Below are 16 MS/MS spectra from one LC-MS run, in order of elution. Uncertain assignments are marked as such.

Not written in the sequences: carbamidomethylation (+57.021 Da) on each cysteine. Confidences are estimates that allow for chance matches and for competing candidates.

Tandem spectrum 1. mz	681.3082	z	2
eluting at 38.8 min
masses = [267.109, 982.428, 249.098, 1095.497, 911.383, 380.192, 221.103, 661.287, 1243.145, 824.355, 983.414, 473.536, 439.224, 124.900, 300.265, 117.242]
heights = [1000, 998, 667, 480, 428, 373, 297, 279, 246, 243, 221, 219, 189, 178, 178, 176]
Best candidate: EHIASYGEGNER (prob. 0.90)
Fragment ions:
* 267.11 = b2
* 982.43 = y9
* 249.10 = b2-H2O
* 1095.50 = y10
* 911.38 = y8
* 380.19 = b3
* 661.29 = y6
* 824.36 = y7

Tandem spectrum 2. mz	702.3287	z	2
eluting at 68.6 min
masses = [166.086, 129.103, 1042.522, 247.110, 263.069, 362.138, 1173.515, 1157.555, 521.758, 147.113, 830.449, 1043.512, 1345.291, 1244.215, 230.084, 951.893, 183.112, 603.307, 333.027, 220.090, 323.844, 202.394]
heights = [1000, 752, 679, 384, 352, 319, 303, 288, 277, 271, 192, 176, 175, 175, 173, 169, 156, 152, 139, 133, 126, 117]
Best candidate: VM[Oxidation]DPDNLNENVK (prob. 0.90)
Fragment ions:
* 129.10 = y1-H2O
* 1042.52 = y9
* 247.11 = b2
* 362.14 = b3
* 1157.56 = y10
* 521.76 = y9(2+)
* 147.11 = y1
* 830.45 = y7
* 183.11 = b2-CH4SO
* 603.31 = y5

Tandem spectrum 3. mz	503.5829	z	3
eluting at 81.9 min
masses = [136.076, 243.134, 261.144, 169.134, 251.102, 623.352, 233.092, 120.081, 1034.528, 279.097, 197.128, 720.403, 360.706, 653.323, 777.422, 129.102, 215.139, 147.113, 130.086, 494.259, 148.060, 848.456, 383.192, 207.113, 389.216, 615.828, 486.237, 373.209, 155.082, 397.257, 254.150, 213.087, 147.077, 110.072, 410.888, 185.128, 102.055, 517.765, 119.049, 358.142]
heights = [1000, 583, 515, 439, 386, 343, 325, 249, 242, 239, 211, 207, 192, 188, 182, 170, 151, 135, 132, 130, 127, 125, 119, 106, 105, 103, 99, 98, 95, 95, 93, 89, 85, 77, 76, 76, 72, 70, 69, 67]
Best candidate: YDPVGEAGPPEHIK (prob. 0.99)
Fragment ions:
* 136.08 = immonium Y
* 169.13 = internal PV-CO
* 251.10 = a2
* 623.35 = y5
* 1034.53 = y10
* 279.10 = b2
* 197.13 = internal PV
* 720.40 = y6
* 360.71 = y6(2+)
* 777.42 = y7
* 129.10 = y1-H2O
* 147.11 = y1
* 130.09 = y1-NH3
* 848.46 = y8
* 383.19 = internal PVGE
* 389.22 = y7(2+)
* 615.83 = y12(2+)
* 155.08 = internal GP
* 397.26 = y3
* 254.15 = internal PVG
* 213.09 = internal DP
* 110.07 = immonium H
* 410.89 = y12(3+)
* 102.06 = immonium E
* 517.77 = y10(2+)
* 358.14 = b3-H2O

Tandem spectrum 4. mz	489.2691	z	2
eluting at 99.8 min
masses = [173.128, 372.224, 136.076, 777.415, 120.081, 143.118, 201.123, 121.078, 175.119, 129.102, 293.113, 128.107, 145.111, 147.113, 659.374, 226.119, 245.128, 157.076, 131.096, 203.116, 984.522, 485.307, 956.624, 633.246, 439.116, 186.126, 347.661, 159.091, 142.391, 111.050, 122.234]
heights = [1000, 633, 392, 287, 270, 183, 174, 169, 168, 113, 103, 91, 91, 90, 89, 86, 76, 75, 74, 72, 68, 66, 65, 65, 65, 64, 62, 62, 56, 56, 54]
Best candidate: SIYEIPGAK (prob. 0.95)
Fragment ions:
* 173.13 = a2
* 372.22 = y4
* 136.08 = immonium Y
* 777.42 = y7
* 201.12 = b2
* 129.10 = y1-H2O
* 293.11 = internal YE
* 147.11 = y1
* 226.12 = internal PGA
* 485.31 = y5

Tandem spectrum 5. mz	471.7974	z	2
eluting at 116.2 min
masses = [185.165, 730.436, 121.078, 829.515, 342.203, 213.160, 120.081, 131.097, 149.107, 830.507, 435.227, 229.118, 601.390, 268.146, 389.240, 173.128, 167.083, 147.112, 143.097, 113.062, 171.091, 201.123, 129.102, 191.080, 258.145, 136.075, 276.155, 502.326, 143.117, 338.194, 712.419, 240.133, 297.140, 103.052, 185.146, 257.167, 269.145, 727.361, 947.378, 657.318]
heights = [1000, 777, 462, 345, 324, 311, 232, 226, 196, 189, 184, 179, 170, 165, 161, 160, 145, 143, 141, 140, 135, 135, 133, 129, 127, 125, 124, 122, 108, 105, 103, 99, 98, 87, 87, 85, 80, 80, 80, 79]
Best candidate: IVEVLLEK (prob. 0.99)
Fragment ions:
* 185.17 = a2
* 730.44 = y6
* 829.52 = y7
* 342.20 = b3
* 213.16 = b2
* 229.12 = internal VE
* 601.39 = y5
* 389.24 = y3
* 147.11 = y1
* 201.12 = internal VE-CO
* 129.10 = y1-H2O
* 258.15 = y2-H2O
* 276.16 = y2
* 502.33 = y4
* 712.42 = y6-H2O

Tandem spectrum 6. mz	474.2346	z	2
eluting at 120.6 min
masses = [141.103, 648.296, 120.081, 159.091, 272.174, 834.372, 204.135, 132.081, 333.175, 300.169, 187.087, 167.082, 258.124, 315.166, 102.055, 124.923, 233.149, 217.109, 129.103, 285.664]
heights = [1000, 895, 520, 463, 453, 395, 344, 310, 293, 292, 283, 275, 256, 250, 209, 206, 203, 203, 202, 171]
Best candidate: LWWEEGK (prob. 0.95)
Fragment ions:
* 648.30 = y5
* 159.09 = immonium W
* 272.17 = a2
* 834.37 = y6
* 204.14 = y2
* 333.18 = y3
* 300.17 = b2
* 315.17 = y3-H2O
* 102.06 = immonium E
* 129.10 = y1-H2O

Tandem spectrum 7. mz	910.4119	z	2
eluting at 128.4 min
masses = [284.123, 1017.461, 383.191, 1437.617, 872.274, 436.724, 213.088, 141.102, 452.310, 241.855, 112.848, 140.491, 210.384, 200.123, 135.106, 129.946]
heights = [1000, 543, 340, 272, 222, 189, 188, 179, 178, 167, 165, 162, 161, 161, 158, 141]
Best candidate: DPAVYEQPEEFNPER (prob. 0.90)
Fragment ions:
* 284.12 = b3
* 1017.46 = y8
* 383.19 = b4
* 1437.62 = y11
* 213.09 = b2

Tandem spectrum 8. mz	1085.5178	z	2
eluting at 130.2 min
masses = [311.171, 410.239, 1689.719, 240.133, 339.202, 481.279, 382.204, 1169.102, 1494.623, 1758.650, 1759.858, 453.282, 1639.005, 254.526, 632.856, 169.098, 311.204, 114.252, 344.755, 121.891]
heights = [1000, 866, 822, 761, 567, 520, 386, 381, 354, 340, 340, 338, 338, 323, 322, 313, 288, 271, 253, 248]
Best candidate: APAAVAPVYGGGEAEGYSNFSR (prob. 0.60)
Fragment ions:
* 311.17 = b4
* 410.24 = b5
* 1689.72 = y16
* 240.13 = b3
* 339.20 = internal PAAV
* 481.28 = b6
* 453.28 = a6
* 169.10 = b2

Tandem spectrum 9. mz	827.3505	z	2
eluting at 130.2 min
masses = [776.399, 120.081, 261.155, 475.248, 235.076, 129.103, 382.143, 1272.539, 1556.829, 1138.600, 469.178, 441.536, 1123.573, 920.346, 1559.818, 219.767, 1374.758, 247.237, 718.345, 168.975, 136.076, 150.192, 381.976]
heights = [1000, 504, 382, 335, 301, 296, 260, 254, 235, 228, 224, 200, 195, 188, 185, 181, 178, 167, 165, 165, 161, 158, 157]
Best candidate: FSM[Oxidation]SFDM[Oxidation]PGFDVNK (prob. 0.90)
Fragment ions:
* 776.40 = y7
* 120.08 = immonium F
* 261.16 = y2
* 475.25 = y4
* 235.08 = internal SM[Oxidation]
* 129.10 = y1-H2O
* 382.14 = b3
* 1272.54 = y11
* 469.18 = b4

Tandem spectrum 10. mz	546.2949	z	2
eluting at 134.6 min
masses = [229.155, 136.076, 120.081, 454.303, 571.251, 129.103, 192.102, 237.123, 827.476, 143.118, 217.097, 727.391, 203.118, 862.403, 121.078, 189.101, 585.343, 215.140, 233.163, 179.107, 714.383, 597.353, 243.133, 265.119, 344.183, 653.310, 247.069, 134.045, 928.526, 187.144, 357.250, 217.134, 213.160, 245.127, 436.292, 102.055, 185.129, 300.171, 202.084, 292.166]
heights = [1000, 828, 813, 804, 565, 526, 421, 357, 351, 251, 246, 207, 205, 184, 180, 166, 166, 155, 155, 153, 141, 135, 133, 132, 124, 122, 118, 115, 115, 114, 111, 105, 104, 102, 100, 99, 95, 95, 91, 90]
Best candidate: YTIEMPPLK (prob. 0.99)
Fragment ions:
* 136.08 = immonium Y
* 454.30 = y4
* 129.10 = y1-H2O
* 237.12 = a2
* 827.48 = y7
* 585.34 = y5
* 714.38 = y6
* 265.12 = b2
* 344.18 = internal TIE
* 928.53 = y8
* 357.25 = y3
* 436.29 = y4-H2O
* 102.06 = immonium E

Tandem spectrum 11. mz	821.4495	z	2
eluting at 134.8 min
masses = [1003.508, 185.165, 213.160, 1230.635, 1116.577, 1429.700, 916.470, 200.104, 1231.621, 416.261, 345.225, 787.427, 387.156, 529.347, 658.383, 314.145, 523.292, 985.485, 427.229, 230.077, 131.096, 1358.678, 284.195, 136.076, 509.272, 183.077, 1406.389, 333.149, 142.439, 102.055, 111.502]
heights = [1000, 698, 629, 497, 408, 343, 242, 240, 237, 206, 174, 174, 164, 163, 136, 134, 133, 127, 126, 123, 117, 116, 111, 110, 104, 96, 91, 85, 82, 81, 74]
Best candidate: VIAQNLSEEEIAGLR (prob. 0.90)
Fragment ions:
* 1003.51 = y9
* 185.17 = a2
* 213.16 = b2
* 1230.64 = y11
* 1116.58 = y10
* 1429.70 = y13
* 916.47 = y8
* 200.10 = internal AQ
* 416.26 = y4
* 345.23 = y3
* 787.43 = y7
* 529.35 = y5
* 658.38 = y6
* 314.15 = internal AQN
* 985.49 = y9-H2O
* 427.23 = internal IAQN
* 1358.68 = y12
* 284.20 = b3
* 509.27 = b5-NH3
* 102.06 = immonium E

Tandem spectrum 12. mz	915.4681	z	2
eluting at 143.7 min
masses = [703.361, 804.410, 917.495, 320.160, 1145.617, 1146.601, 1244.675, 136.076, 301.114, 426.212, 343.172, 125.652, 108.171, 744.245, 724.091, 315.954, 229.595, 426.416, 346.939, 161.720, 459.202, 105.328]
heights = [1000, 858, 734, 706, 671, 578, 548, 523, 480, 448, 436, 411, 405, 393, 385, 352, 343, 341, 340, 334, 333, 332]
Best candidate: VDQGWVEVITPTETQK (prob. 0.90)
Fragment ions:
* 703.36 = y6
* 804.41 = y7
* 917.50 = y8
* 1244.68 = y11
* 301.11 = internal DQG

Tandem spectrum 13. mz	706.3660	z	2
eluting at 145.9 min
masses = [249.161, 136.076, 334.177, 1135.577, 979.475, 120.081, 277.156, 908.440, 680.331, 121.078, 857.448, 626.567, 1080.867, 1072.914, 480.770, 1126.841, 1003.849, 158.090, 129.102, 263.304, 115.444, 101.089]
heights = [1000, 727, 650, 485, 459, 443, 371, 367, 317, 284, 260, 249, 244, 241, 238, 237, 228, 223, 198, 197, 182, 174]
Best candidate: YIGVALDFSPSSR (prob. 0.90)
Fragment ions:
* 249.16 = a2
* 136.08 = immonium Y
* 334.18 = b3
* 1135.58 = y11
* 979.48 = y9
* 120.08 = immonium F
* 277.16 = b2
* 908.44 = y8
* 680.33 = y6
* 158.09 = y1-NH3

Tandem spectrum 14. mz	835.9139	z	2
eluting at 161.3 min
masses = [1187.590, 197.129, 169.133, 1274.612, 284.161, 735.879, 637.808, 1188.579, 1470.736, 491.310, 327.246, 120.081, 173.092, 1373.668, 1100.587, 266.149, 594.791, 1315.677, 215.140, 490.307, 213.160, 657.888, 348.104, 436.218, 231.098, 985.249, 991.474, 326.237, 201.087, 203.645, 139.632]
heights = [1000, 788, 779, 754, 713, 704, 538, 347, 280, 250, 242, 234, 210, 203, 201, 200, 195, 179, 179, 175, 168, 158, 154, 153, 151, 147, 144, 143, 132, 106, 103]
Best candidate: AEPVSPVEWESWVR (prob. 0.90)
Fragment ions:
* 1187.59 = y9
* 197.13 = internal PV
* 169.13 = internal PV-CO
* 1274.61 = y10
* 284.16 = internal PVS
* 735.88 = y12(2+)
* 637.81 = y10(2+)
* 1470.74 = y12
* 173.09 = a2
* 1373.67 = y11
* 266.15 = internal PVS-H2O
* 991.47 = y7
* 201.09 = b2

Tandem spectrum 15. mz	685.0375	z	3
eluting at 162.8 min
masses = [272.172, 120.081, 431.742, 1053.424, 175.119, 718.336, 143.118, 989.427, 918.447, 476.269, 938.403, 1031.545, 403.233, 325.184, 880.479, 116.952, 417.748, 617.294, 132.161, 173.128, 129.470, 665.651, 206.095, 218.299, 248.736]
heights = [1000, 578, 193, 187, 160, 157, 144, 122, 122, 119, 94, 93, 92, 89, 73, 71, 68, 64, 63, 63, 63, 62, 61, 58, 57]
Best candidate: NPLVGGAITGAALSLTETDPR (prob. 0.90)
Fragment ions:
* 272.17 = y2
* 175.12 = y1
* 718.34 = y6
* 918.45 = y8
* 1031.55 = y9
* 325.18 = b3
* 880.48 = b10
* 617.29 = y5

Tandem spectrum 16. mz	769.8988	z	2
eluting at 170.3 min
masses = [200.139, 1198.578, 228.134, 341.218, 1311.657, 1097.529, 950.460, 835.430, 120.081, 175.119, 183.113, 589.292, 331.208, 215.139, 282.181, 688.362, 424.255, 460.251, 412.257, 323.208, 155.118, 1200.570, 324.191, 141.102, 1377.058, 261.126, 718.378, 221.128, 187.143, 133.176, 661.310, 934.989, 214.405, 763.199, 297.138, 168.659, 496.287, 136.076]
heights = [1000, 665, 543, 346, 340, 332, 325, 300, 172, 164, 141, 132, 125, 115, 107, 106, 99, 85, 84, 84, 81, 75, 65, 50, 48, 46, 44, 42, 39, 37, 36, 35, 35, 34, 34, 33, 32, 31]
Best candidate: NLLTFDFVEEGVR (prob. 0.99)
Fragment ions:
* 200.14 = a2
* 1198.58 = y10
* 228.13 = b2
* 341.22 = b3
* 1311.66 = y11
* 1097.53 = y9
* 950.46 = y8
* 835.43 = y7
* 120.08 = immonium F
* 175.12 = y1
* 589.29 = y5
* 331.21 = y3
* 215.14 = internal LT
* 688.36 = y6
* 424.26 = b4-H2O
* 460.25 = y4
* 323.21 = b3-H2O
* 324.19 = b3-NH3
* 187.14 = internal LT-CO

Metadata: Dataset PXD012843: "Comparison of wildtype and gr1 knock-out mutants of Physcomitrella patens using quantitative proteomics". The specimen is from Physcomitrium patens. Conditions of this sample: material: protonema; treatment: high light; time: 1 h; mixed genotypes: wild type background (plastid roGFP2 sensor line) and gr1 knockout. The digest was prepared with trypsin. Note that the data were acquired on Q Exactive with HCD fragmentation.